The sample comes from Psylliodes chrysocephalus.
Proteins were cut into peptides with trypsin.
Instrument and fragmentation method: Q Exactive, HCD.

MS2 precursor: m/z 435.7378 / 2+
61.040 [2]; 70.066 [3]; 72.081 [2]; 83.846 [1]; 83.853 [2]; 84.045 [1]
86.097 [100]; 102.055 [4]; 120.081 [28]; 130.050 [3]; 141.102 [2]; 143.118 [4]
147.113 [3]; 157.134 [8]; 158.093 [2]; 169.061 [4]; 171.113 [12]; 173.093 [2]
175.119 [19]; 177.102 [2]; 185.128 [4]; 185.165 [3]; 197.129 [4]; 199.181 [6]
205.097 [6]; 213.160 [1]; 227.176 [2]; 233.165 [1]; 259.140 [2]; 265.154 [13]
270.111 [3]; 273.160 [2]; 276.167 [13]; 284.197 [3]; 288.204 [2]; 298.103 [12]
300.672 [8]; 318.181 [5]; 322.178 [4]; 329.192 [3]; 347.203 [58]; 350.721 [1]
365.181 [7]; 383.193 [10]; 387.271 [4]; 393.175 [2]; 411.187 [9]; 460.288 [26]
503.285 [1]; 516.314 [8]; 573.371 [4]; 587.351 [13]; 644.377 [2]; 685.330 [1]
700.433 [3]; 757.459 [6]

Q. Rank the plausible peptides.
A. (-17.03)-QGELLATR (0.99)

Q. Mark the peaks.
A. 84.045 a1, 86.097 immonium L/I, 102.055 immonium E, 157.134 internal LA-CO, 158.093 y1-NH3, 169.061 b2, 173.093 internal AT, 175.119 y1, 185.128 internal LA, 199.181 internal LL-CO, 227.176 internal LL, 259.140 y2-NH3, 270.111 a3, 276.167 y2, 298.103 b3, 329.192 y3-H2O, 347.203 y3, 383.193 a4, 393.175 b4-H2O, 411.187 b4, 460.288 y4, 573.371 y5

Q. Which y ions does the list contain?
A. y1, y2, y3, y4 and y5.

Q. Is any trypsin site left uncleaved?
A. Count: 0.

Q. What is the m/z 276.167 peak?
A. m/z 276.167 = y2; the last 2 residues (TR), charge 1+.

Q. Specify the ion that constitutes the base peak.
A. The ion at m/z 86.097 is immonium L/I, corresponding to the immonium ion of leucine or isoleucine.